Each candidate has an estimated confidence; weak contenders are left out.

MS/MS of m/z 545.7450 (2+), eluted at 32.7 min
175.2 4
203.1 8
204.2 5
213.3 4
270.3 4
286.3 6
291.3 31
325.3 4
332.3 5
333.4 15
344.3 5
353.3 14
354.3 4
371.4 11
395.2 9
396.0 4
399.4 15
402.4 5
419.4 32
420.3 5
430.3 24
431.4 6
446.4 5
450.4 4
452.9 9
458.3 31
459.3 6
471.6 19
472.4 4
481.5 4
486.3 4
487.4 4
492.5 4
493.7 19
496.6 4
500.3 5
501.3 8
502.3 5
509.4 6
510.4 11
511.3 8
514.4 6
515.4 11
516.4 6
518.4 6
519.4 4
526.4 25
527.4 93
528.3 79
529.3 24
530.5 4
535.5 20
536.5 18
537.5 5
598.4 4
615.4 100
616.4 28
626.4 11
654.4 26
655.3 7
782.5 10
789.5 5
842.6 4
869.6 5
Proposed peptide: EGDC[Propionamide]PVQSGK
Probability correct: 0.90
Mods: propionamide on C4; Molecular formula: C43H71N13O18S; Precursor error: -0.6 ppm; Matched intensity: 38%; Bond coverage: 6 of 9; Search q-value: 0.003; Organism: Homo sapiens
Marked peaks:
- 291.3: y3
- 419.4: y4
- 518.4: y5
- 615.4: y6
- 789.5: y7
- 395.2: y7++
- 452.9: y8++
- 402.4: y4-NH3
- 500.3: y5-H2O
- 501.3: y5-NH3
- 598.4: y6-NH3
- 458.3: b4-H2O
- 654.4: b6-H2O
- 782.5: b7-H2O
- 869.6: b8-H2O
- 420.3: y4 isotope
- 459.3: b4-H2O isotope
- 616.4: y6 isotope
- 655.3: b6-H2O isotope

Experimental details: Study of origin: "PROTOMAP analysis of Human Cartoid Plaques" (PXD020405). The sample under study is from Homo sapiens. Recorded for this sample: material: carotid atherosclerotic plaque tissue; clinical group: carotid atherosclerosis; method: SDS-PAGE in-gel tryptic digest, label-free LC-MS/MS; fraction: gel band 9. The protease here was trypsin. Peptides were fragmented with CID. Fragments were measured at unit resolution, so match them within 0.5 m/z.